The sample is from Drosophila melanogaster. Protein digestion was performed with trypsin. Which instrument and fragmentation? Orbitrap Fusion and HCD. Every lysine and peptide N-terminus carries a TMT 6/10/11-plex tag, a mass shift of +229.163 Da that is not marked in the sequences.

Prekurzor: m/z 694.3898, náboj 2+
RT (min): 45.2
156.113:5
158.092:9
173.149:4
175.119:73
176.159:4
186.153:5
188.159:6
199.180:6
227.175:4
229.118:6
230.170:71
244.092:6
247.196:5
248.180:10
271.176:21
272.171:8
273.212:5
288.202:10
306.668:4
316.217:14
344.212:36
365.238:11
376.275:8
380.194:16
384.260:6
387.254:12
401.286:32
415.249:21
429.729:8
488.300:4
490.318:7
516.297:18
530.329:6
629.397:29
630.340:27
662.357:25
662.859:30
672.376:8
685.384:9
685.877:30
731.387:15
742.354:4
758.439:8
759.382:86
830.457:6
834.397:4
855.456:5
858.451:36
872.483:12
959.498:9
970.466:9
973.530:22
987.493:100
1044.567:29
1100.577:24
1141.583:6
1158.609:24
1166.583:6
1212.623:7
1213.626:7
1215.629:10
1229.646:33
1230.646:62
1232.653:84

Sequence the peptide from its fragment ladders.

Taking the precursor at m/z 694.3898 with its charge of 2+, we get a neutral mass of 1386.765 Da.

Beginning at water plus a proton (19.018), read the y ions from the C-terminus:
y1 175.119: +156.101 = R
y2 288.202: +113.083 = L/I
y3 401.286: +113.084 = L/I
y4 530.329: +129.043 = E
y5 629.397: +99.068 = V
y6 758.439: +129.042 = E
y7 872.483: +114.044 = N
y8 973.530: +101.047 = T
y9 1044.567: +71.037 = A
Mass difference, last y ion to MH+: 343.21 = N with the terminal +229.16

b-ion series, N-terminus onward, starting at 1.007 (a proton):
b1 344.212: +343.205 = N with the terminal +229.16
b2 415.249: +71.037 = A
b3 516.297: +101.048 = T
b4 630.340: +114.043 = N
b5 759.382: +129.042 = E
b6 858.451: +99.069 = V
b7 987.493: +129.042 = E
b8 1100.577: +113.084 = L/I
Step from the last b ion to MH+ less water: 269.18 = a gap (could be L/I + R, in either order)

The peptide comes out as NATNEVEIIR, calculated mass 1386.767 Da. The mass differences alone cannot distinguish L from I.

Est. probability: 0.99
Explained peaks: 158.092 -> y1-NH3; 175.119 -> y1; 199.180 -> internal II-CO; 227.175 -> internal II; 229.118 -> internal EV; 230.170 -> cleaved tag; 244.092 -> internal NE; 271.176 -> y2-NH3; 288.202 -> y2; 316.217 -> a1; 344.212 -> b1; 384.260 -> y3-NH3; 387.254 -> a2; 401.286 -> y3; 415.249 -> b2; 488.300 -> a3; 516.297 -> b3; 530.329 -> y4; 629.397 -> y5; 630.340 -> b4; 685.384 -> parent-H2O++; 685.877 -> parent-NH3++; 731.387 -> a5; 742.354 -> b5-NH3; 758.439 -> y6; 759.382 -> b5; 830.457 -> a6; 855.456 -> y7-NH3; 858.451 -> b6; 872.483 -> y7; 959.498 -> a7; 970.466 -> b7-NH3; 973.530 -> y8; 987.493 -> b7; 1044.567 -> y9; 1100.577 -> b8